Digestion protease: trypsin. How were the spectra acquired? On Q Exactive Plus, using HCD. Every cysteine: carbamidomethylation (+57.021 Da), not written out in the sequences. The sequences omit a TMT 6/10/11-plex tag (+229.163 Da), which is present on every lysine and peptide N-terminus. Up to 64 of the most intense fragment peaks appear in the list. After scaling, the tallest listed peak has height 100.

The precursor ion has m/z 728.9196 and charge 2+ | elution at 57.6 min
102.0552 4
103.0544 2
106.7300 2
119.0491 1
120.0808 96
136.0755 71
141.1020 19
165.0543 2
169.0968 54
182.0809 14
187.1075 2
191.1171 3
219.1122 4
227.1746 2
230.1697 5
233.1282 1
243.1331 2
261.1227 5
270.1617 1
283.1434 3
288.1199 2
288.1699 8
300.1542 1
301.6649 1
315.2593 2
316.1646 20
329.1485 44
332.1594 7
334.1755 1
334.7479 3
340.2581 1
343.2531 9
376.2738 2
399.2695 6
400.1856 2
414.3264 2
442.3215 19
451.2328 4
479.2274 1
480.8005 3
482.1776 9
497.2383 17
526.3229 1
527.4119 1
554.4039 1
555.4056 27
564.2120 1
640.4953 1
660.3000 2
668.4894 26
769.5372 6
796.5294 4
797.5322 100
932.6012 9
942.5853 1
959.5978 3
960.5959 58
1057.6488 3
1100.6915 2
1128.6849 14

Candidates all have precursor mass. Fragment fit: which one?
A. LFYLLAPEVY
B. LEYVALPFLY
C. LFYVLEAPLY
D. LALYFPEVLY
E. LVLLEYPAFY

It's E: LVLLEYPAFY.

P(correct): 99%
Annotation: 797.5322 b5, 120.0808 immonium F, 136.0755 immonium Y, 960.5959 b6, 169.0968 internal PA, 329.1485 y2, 555.4056 b3, 668.4894 b4, 316.1646 internal PAF, 141.1020 internal PA-CO, 442.3215 b2, 497.2383 y4, 1128.6849 b8, 182.0809 y1, 343.2531 b1, 932.6012 a6, 332.1594 internal YPA, 769.5372 a5, 261.1227 internal YP, 230.1697 cleaved tag, 219.1122 internal AF, 102.0552 immonium E, 1057.6488 b7, 191.1171 internal AF-CO, 227.1746 internal LL, 315.2593 a1, 660.3000 y5, 1100.6915 a8, 414.3264 a2, 243.1331 internal LE, 400.1856 y3, 479.2274 y4-H2O, 527.4119 a3, 233.1282 internal YP-CO, 640.4953 a4, 942.5853 b6-H2O